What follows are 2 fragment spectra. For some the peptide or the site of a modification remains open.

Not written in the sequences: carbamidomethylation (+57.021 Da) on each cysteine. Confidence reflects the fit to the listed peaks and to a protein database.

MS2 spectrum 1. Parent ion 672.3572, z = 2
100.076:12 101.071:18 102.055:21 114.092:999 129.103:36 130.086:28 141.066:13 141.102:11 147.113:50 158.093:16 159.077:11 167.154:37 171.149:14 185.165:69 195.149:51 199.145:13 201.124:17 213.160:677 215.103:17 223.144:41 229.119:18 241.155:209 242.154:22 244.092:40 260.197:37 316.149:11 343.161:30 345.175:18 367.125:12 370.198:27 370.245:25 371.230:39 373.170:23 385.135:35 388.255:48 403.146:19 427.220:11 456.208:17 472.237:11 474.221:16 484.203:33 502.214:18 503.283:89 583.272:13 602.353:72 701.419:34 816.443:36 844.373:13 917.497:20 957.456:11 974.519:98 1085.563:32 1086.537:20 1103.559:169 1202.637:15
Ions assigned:
m/z 147.113: y1
m/z 260.197: y2
m/z 388.255: y3
m/z 503.283: y4
m/z 602.353: y5
m/z 701.419: y6
m/z 816.443: y7
m/z 917.497: y8
m/z 974.519: y9
m/z 1103.559: y10
m/z 1202.637: y11
m/z 241.155: b2
m/z 370.198: b3
m/z 427.220: b4
m/z 129.103: y1-H2O
m/z 130.086: y1-NH3
m/z 370.245: y3-H2O
m/z 371.230: y3-NH3
m/z 1086.537: y10-NH3
m/z 223.144: b2-H2O
m/z 114.092: a1
m/z 213.160: a2
m/z 141.066: int. GT-H2O
m/z 159.077: int. GT
m/z 171.149: int. VV-CO
m/z 199.145: int. VV
m/z 201.124: int. VE-CO
m/z 215.103: int. DV
m/z 229.119: int. VE
m/z 244.092: int. DQ
m/z 316.149: int. TDV
m/z 343.161: int. VDQ
m/z 373.170: int. GTDV
m/z 403.146: int. EGTD
m/z 101.071: Q immonium
m/z 102.055: E immonium
Interpretation: [Acetyl]-VVEGTDVVDQIK
Certainty: medium, 80%
Runners-up: none

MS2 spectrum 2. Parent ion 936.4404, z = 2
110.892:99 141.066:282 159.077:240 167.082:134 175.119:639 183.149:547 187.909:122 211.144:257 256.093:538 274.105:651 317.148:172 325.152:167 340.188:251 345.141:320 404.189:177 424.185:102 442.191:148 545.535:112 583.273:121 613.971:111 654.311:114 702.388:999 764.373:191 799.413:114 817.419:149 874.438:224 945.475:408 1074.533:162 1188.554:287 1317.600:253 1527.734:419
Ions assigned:
m/z 175.119: y1
m/z 404.189: y3
m/z 702.388: y6
m/z 817.419: y7
m/z 874.438: y8
m/z 945.475: y9
m/z 1188.554: y11
m/z 1317.600: y12
m/z 1527.734: y14
m/z 764.373: y14++
m/z 159.077: b2
m/z 274.105: b3
m/z 345.141: b4
m/z 442.191: b5
m/z 799.413: y7-H2O
m/z 141.066: b2-H2O
m/z 256.093: b3-H2O
m/z 424.185: b5-H2O
m/z 317.148: a4
m/z 183.149: int. PI-CO
m/z 211.144: int. PI
m/z 340.188: int. PIE
m/z 583.273: int. PIENE
m/z 654.311: int. PIENEA
Interpretation: GTDAPIENEAGN[Deamidated]GLKNDR
Certainty: high, 99%
Runners-up: none
Matched intensity: 89%; From protein: Peptidyl-prolyl cis-trans isomerase (ppiB, Q0KCB2); Position in protein: 65-82

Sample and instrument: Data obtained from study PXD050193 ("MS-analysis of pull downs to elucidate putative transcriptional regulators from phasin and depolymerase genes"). Biological source: Cupriavidus necator H16. Biotinylated promoter DNA on streptavidin magnetic beads pulled down proteins from French-press lysates. Eluates were separated by SDS-PAGE, then in-gel reduced, alkylated and trypsin-digested, and desalted on C18 StageTips. Analysis used a 50 cm C18 nanoLC column on a Q Exactive HF, DDA top10 HCD. The peptides result from digestion with trypsin. Instrument | Q Exactive HF. Note that fragments of known charge are reported as if singly charged.